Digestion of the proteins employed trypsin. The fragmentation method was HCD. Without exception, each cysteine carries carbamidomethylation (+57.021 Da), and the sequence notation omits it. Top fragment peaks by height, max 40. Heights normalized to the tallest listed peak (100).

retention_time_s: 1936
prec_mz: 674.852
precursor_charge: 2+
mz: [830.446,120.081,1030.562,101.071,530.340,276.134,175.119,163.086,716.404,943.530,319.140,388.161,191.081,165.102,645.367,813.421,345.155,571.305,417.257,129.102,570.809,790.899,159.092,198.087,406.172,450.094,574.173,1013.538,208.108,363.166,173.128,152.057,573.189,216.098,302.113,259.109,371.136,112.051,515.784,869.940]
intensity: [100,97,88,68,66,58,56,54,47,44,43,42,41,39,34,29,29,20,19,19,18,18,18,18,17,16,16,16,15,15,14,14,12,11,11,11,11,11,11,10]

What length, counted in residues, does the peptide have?
The peptide has 11 residues.

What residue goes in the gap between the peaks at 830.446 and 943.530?
The gap is 113.084, which matches leucine or isoleucine (L/I), residue mass 113.084.

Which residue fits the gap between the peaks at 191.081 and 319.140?
The distance between the peaks is 128.059, which fits the residue mass of glutamine (Q), 128.059.

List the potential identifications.
(carb)-FQSLNADINKR (prob. 0.99)

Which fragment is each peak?
101.071 imm. Q; 120.081 imm. F; 163.086 a1; 175.119 y1; 191.081 b1; 198.087 int QS-H2O; 216.098 int QS; 302.113 b2-NH3; 319.140 b2; 388.161 b3-H2O; 406.172 b3; 417.257 y3; 515.784 y9^2; 530.340 y4; 570.809 y10-H2O^2; 571.305 y10-NH3^2; 645.367 y5; 716.404 y6; 813.421 y7-NH3; 830.446 y7; 943.530 y8; 1013.538 y9-NH3; 1030.562 y9

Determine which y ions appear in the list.
y1, y3, y4, y5, y6, y7, y8 and y9.

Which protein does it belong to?
Leukocyte elastase inhibitor (SERPINB1, P30740), residues 70 to 80.